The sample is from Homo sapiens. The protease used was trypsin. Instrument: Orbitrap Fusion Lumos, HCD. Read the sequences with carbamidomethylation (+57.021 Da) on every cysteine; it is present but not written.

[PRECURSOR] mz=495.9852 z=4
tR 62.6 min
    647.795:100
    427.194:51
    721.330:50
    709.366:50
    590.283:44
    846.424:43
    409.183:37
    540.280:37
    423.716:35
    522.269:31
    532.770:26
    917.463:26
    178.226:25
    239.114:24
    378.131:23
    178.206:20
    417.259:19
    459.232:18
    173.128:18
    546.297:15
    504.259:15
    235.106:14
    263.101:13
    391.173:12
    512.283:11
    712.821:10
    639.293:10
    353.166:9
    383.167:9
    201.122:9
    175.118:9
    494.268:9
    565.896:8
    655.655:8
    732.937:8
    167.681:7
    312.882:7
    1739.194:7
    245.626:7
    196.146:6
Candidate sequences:
#1 HTTSIFDDFAHYEK(+114.04)R (secure, 99%)
Monoisotopic mass: 1979.9126 Da
Intensity explained: 81%
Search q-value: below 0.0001
Observed mass: 1979.912 Da
Order taken from the database: H1-T2, T3-S4
Ion assignments:
    647.795:100 [y9++]
    427.194:51 [b4]
    721.330:50 [y10++]
    709.366:50 [y4]
    590.283:44 [y8++]
    846.424:43 [y5]
    409.183:37 [b4-H2O]
    540.280:37 [b5]
    423.716:35 [y5++]
    522.269:31 [b5-H2O]
    532.770:26 [y7++]
    917.463:26 [y6]
    178.226:25 [?]
    239.114:24 [b2]
    378.131:23 [int FDD]
    178.206:20 [?]
    417.259:19 [y2]
    459.232:18 [y6++]
    173.128:18 [int SI-CO]
    546.297:15 [y3]
    504.259:15 [?]
    235.106:14 [int FD-CO]
    263.101:13 [int FD]
    391.173:12 [?]
    512.283:11 [a5]
    712.821:10 [y10-NH3++]
    639.293:10 [?]
    353.166:9 [?]
    383.167:9 [?]
    201.122:9 [int SI]
    175.118:9 [y1]
    494.268:9 [?]
    565.896:8 [?]
    655.655:8 [?]
    732.937:8 [?]
    167.681:7 [?]
    312.882:7 [?]
    1739.194:7 [?]
    245.626:7 [?]
    196.146:6 [?]